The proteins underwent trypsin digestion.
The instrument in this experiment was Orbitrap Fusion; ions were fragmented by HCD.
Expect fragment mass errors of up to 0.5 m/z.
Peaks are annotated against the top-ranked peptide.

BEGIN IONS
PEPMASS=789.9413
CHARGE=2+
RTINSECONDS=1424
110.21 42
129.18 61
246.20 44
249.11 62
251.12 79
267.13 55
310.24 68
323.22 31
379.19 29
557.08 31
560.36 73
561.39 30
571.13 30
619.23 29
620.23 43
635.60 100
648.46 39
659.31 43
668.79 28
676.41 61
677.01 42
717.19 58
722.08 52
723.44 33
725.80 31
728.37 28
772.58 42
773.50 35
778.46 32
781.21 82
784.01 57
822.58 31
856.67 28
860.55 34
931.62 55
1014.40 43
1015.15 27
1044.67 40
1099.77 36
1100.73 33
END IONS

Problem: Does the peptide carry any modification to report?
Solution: No, there is none to report.

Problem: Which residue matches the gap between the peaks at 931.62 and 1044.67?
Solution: For a gap of 113.05, the match is leucine or isoleucine (L/I), with residue mass 113.08.

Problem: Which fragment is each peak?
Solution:
110.21  immonium H
129.18  y1-H2O
310.24  y2
571.13  b11 2+
635.60  b12 2+
648.46  b6
676.41  y12 2+
717.19  b13 2+ or y13-H2O 2+
723.44  y6
781.21  precursor-H2O 2+
856.67  b8
860.55  y7
931.62  y8
1044.67  y9

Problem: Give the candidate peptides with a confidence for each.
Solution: KVIGHLAHGNLEYK
Assignment confidence: very strong

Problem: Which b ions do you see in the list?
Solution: b6, b8, b11 and b12.

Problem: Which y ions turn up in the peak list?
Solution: y2, y6, y7, y8, y9 and y12.

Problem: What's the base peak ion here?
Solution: Assignment for m/z 635.60: b12 2+, i.e. the first 12 residues (KVIGHLAHGNLE), charge 2+.

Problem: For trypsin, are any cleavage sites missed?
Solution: Number missed: 1, directly after K1.